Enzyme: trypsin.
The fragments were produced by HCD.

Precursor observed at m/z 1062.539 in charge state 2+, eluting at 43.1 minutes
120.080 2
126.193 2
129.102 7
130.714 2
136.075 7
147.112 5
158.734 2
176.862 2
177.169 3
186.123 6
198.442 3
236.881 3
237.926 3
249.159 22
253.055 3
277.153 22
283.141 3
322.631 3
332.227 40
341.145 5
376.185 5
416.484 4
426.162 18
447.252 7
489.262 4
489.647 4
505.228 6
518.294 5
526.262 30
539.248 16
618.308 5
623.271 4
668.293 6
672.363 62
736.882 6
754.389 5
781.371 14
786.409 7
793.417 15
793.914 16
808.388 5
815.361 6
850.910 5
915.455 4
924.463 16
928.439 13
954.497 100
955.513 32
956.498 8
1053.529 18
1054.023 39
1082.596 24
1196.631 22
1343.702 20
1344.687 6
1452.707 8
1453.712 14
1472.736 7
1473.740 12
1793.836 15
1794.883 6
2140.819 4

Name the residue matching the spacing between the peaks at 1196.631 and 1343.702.
The two peaks differ by 147.071; this matches phenylalanine (F), residue mass 147.068.

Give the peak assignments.
- y1 +K, 147.112
- y3 +GK, 332.227
- y4 +D, 447.252
- y5 +A, 518.294
- y7 +PG, 672.363
- y8 +N, 786.409
- y10 +PA, 954.497
- y11 +K, 1082.596
- y12 +N, 1196.631
- y13 +F, 1343.702
- y14 +E, 1472.736
- y14^2, 736.882
- y15^2 +L, 793.417
- y17^2 +FD, 924.463
- b2 +LY, 277.153
- b4 +FD, 539.248
- b6 +LE, 781.371
- b7 +F, 928.439
- b12, 1452.707
- y1-H2O, 129.102
- y17-H2O^2, 915.455
- a2, 249.159
- precursor-H2O^2, 1053.529
- precursor-NH3^2, 1054.023
- GK internal, 186.123
- PAN internal, 283.141
- PGAD internal, 341.145
- FDL internal, 376.185
- YFD internal, 426.162
- FDLE internal, 505.228
- PGADGK internal, 526.262
- immonium F, 120.080
- immonium Y, 136.075
- y15^2 isotope, 793.914
- y14 isotope, 1473.740

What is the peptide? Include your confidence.
LYFDLEFNKPANPGADGKK (confidence 0.99)

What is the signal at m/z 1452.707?
The peak at m/z 1452.707 comes from b12, that is, the first 12 residues (LYFDLEFNKPAN), charge 1+.

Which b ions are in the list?
b2, b4, b6, b7 and b12.

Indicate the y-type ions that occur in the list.
y1, y3, y4, y5, y7, y8, y10, y11, y12, y13, y14, y15 and y17.

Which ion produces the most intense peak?
The identity of the m/z 954.497 peak is y10: the last 10 residues (PANPGADGKK), charge 1+.